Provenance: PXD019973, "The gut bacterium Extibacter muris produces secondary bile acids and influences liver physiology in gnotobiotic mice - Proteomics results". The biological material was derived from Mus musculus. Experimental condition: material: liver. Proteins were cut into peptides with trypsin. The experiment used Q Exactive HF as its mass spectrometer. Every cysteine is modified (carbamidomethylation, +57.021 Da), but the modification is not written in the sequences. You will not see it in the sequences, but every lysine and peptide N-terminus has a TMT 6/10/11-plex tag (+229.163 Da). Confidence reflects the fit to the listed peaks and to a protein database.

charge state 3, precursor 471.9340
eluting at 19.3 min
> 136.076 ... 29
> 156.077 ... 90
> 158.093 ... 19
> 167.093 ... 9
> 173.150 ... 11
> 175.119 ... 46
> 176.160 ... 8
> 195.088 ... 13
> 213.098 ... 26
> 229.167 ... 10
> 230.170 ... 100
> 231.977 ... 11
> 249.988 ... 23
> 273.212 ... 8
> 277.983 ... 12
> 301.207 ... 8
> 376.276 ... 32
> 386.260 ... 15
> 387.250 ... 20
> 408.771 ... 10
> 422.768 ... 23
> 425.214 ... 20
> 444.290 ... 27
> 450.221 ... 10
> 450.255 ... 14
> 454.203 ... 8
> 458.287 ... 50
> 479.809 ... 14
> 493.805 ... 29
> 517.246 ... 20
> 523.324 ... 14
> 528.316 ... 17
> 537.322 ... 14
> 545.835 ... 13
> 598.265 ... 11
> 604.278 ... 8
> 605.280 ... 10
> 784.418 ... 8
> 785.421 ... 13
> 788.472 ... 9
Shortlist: {"GKEAAASQGH": 0.99}
PTMs: only the fixed ones; Formula: C54[13C]8H102N16[15N]2O19; Precursor mass error: +1.7 ppm; Intensity explained: 46%; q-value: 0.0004; Protein: Methionine-R-sulfoxide reductase B1 (Msrb1, Q9JLC3); Location: 107-116; Organism: Mus musculus; Neutral mass: 1412.780 Da
Fragment annotation:
> 136.076 ... 29 [?]
> 156.077 ... 90 [y1]
> 158.093 ... 19 [?]
> 167.093 ... 9 [?]
> 173.150 ... 11 [?]
> 175.119 ... 46 [?]
> 176.160 ... 8 [?]
> 195.088 ... 13 [y2-H2O]
> 213.098 ... 26 [y2]
> 229.167 ... 10 [?]
> 230.170 ... 100 [tag ion]
> 231.977 ... 11 [?]
> 249.988 ... 23 [?]
> 273.212 ... 8 [?]
> 277.983 ... 12 [?]
> 301.207 ... 8 [?]
> 376.276 ... 32 [?]
> 386.260 ... 15 [?]
> 387.250 ... 20 [b3^2+]
> 408.771 ... 10 [?]
> 422.768 ... 23 [b4^2+]
> 425.214 ... 20 [?]
> 444.290 ... 27 [?]
> 450.221 ... 10 [?]
> 450.255 ... 14 [?]
> 454.203 ... 8 [?]
> 458.287 ... 50 [b5^2+]
> 479.809 ... 14 [?]
> 493.805 ... 29 [b6^2+]
> 517.246 ... 20 [?]
> 523.324 ... 14 [?]
> 528.316 ... 17 [b7-H2O^2+]
> 537.322 ... 14 [b7^2+]
> 545.835 ... 13 [?]
> 598.265 ... 11 [?]
> 604.278 ... 8 [?]
> 605.280 ... 10 [?]
> 784.418 ... 8 [?]
> 785.421 ... 13 [?]
> 788.472 ... 9 [?]